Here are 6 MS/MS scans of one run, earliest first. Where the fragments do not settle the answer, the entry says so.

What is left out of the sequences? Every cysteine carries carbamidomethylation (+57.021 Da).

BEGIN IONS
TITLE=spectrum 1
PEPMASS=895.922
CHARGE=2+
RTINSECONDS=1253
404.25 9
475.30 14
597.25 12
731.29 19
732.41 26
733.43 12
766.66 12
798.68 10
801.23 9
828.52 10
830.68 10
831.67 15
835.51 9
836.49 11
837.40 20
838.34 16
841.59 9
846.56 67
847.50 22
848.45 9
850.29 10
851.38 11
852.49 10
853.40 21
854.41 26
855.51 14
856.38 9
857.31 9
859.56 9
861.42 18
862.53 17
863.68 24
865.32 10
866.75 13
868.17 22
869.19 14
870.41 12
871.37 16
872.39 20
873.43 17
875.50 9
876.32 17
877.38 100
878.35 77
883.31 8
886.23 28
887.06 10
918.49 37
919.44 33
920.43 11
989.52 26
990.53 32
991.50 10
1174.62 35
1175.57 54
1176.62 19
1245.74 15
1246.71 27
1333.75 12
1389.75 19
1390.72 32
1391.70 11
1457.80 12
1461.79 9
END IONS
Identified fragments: 404.25 is y(4); 475.30 is y(5) +A; 732.41 is y(8) +GSL; 861.42 is y(9) +E; 918.49 is y(10) +G; 989.52 is y(11) +A; 1175.57 is y(13) +GQ(deam); 1246.71 is y(14) +A; 1333.75 is y(15) +S; 1390.72 is y(16) +G; 1461.79 is y(17) +A; 801.23 is b(10); 872.39 is b(11) +A; 1457.80 is b(18); 597.25 is b(8)-H2O; 854.41 is b(11)-H2O; 733.43 is y(8) 13C; 855.51 is b(11)-H2O 13C; 1176.62 is y(13) 13C; 1391.70 is y(16) 13C
Likeliest peptide: EGAAAGSAGQ(deam)AGEGSLAAGEK as its M+1 isotope [more likely than not, 80%]; EGAAAGSAGQAGEGSLAAGEK as its M+2 isotope [less likely, 10%]
Species: Chlamydomonas reinhardtii

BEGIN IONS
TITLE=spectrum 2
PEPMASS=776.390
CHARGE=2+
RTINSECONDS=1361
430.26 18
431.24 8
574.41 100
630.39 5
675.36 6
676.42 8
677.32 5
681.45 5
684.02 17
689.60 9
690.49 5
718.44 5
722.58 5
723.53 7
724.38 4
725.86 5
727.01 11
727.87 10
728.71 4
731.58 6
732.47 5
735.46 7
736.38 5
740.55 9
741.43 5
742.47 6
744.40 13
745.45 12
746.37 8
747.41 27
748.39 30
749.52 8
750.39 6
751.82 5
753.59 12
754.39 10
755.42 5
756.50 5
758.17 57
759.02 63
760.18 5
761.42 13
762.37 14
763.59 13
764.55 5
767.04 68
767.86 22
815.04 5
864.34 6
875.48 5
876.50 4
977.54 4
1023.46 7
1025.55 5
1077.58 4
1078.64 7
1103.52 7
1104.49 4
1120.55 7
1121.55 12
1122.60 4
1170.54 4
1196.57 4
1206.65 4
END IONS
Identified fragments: 1025.55 is y(10); 1196.57 is y(12) +GN; 684.02 is y(14) 2+ +GL; 740.55 is y(15) 2+ +I; 1170.54 is b(13); 864.34 is y(8)-NH3; 1121.55 is y(11)-H2O; 767.04 is prec-H2O 2+
Likeliest peptide: AIGLGNGSAADKDAYK as its M+1 isotope [about even, 50%]

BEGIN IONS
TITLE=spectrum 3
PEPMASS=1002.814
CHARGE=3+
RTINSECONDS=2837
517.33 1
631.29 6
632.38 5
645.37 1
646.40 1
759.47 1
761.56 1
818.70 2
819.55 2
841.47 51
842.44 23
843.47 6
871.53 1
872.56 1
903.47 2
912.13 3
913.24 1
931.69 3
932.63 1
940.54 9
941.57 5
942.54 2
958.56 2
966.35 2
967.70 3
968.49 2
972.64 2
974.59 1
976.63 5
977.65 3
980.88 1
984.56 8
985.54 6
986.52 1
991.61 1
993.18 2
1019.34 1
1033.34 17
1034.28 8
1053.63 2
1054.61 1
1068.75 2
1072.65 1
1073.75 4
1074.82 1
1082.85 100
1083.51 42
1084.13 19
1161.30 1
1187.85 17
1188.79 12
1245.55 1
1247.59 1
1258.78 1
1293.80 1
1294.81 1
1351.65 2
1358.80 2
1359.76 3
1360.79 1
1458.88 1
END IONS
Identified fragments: 631.29 is y(5); 841.47 is y(7) +PL; 940.54 is y(8) +V; 993.18 is y(18) 2+; 912.13 is b(18) 2+; 976.63 is b(19) 2+ +E; 1033.34 is b(20) 2+ +L; 1082.85 is b(21) 2+ +V; 1187.85 is b(23) 2+ +PL; 1084.13 is y(20)-H2O 2+; 967.70 is b(19)-H2O 2+; 842.44 is y(7) 13C; 941.57 is y(8) 13C
Likeliest peptide: TGHVKPAEAEAAMEVDGEELVPLPDDER as its M+2 isotope [highly likely, 90%]
Chemical formula: C127H202N34O48S
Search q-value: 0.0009
Species: Chlamydomonas reinhardtii

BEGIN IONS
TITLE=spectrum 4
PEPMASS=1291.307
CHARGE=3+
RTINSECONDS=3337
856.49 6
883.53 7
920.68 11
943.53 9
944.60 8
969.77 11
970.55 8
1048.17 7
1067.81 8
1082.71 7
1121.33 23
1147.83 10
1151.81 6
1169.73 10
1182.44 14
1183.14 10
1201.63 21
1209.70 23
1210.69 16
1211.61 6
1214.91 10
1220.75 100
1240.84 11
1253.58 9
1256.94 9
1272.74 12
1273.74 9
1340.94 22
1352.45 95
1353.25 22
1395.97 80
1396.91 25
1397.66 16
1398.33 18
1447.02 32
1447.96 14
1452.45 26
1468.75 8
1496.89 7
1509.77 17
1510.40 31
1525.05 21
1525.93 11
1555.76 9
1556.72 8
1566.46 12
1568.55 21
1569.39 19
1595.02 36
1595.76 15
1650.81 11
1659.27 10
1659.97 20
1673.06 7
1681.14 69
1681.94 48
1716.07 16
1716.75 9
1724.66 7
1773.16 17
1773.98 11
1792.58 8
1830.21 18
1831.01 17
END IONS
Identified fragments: 883.53 is y(7); 1209.70 is y(10) +PTQ; 1067.81 is y(19) 2+; 1397.66 is y(24) 2+; 1447.02 is y(25) 2+ +V; 1496.89 is y(26) 2+ +V; 1681.14 is y(30) 2+; 1121.33 is y(30) 3+; 1724.66 is y(31) 2+ +S; 1220.75 is y(34) 3+ +GGP; 1210.69 is y(10) 13C
Likeliest peptide: LVGGPSPQSGVVLLSWCGYSGTLSMQ(deam)PTQHLETDLR [about even, 40%]; LVGGPSPQSGVVLLSWCGYSGTLSMQPTQ(deam)HLETDLR [less likely, 35%]; LVGGPSPQSGVVLLSWCGYSGTLSMQPTQHLETDLR as its M+1 isotope [less likely, 5%]

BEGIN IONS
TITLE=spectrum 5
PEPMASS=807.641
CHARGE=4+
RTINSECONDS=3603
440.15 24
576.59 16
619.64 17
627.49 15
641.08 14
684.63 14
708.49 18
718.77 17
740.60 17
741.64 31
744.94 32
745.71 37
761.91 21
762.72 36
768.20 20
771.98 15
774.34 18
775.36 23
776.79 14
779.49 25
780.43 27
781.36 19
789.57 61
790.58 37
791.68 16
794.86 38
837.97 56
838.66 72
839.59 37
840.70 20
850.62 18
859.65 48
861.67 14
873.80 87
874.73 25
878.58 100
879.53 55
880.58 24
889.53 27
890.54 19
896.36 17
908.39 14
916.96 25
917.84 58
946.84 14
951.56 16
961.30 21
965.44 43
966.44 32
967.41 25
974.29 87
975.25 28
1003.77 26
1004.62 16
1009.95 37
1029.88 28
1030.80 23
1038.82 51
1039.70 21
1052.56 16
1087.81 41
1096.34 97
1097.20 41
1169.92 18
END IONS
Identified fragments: 744.94 is y(12) 2+; 837.97 is y(13) 2+ +W; 873.80 is y(14) 2+ +A; 916.96 is y(15) 2+ +S; 974.29 is y(16) 2+ +N; 1038.82 is y(17) 2+ +E; 1096.34 is y(18) 2+ +D; 896.36 is y(22) 3+; 775.36 is b(7); 889.53 is b(8) +N; 641.08 is b(11) 2+ +FDE; 741.64 is b(13) 2+ +NS; 776.79 is b(14) 2+ +A; 890.54 is b(8) 13C
Likeliest peptide: TVKPDFSNFDENSAWPYLLDEFVDHIK as its M+1 isotope [highly likely, 90%]
Chemical formula: C150H212N34O46
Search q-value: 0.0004
Species: Chlamydomonas reinhardtii

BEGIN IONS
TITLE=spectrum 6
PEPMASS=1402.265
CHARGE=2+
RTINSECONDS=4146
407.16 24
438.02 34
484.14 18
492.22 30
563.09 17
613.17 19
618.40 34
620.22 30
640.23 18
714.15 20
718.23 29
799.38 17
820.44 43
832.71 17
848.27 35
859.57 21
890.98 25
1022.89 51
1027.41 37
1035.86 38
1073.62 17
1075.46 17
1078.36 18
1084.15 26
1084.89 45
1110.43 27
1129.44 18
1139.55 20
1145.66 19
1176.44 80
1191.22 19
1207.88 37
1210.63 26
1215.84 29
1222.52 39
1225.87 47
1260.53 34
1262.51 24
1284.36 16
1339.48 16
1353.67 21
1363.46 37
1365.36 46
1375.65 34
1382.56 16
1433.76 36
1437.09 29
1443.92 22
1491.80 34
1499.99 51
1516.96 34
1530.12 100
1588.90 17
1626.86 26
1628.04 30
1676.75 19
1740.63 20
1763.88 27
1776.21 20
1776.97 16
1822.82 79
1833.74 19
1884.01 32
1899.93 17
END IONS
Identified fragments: nothing assigned
Likeliest peptide: no confident match

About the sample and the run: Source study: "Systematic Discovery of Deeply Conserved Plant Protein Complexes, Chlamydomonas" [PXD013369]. The sample was prepared from Chlamydomonas reinhardtii. Sample details: run type: fraction series; material: whole cells; fraction: 50. The proteins underwent trypsin digestion. Method used for fragmentation: CID. Fragments were measured at unit resolution, so match them within 0.5 m/z.